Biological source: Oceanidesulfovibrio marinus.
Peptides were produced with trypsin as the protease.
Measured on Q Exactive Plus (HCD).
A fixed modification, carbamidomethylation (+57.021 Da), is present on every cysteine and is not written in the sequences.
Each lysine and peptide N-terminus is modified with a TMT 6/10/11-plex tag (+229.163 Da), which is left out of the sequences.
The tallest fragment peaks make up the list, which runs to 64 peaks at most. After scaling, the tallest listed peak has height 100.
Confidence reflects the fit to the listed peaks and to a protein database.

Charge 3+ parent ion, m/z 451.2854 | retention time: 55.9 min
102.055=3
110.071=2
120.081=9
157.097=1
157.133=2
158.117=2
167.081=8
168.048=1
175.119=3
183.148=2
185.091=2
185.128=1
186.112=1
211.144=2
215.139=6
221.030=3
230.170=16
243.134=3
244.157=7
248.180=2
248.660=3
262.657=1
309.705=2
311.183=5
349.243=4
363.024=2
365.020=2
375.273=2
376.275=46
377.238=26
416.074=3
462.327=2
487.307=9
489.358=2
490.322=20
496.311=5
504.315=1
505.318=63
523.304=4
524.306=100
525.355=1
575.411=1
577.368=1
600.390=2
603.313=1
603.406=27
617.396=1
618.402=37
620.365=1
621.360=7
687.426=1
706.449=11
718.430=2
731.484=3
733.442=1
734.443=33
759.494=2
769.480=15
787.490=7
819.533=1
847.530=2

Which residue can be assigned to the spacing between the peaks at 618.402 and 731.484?
Observed 113.082, residue mass 113.084, matched to leucine or isoleucine (L/I).

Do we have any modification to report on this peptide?
No, none to report.

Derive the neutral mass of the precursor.
First m/z − 1.00728, then × 3: 1350.834 Da.

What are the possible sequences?
FFPLLEK - firm, 99%

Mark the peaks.
b2+ = 524.31; y2+ = 505.32; y1+ = 376.28; y3+ = 618.40; b4+ = 734.44; b1+ = 377.24; tag ion = 230.17; a4+ = 706.45; imm F = 120.08; y2-H2O+ = 487.31; b3+ = 621.36; y2-H2O++ = 244.16; internal-LE-CO = 215.14; a2+ = 496.31; a1+ = 349.24; internal-LE = 243.13; imm E = 102.06; y4+ = 731.48; y3++ = 309.71; internal-PL-CO = 183.15; internal-PL = 211.14; b5+ = 847.53; y3-H2O+ = 600.39; a5+ = 819.53

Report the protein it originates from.
C4-dicarboxylate ABC transporter substrate-binding protein (DQK91_04470, A0A6P1ZK02), residues 132 to 138.

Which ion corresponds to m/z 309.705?
The m/z 309.705 peak is y3++, meaning the last 3 residues (LEK), charge 2+.

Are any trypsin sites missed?
None.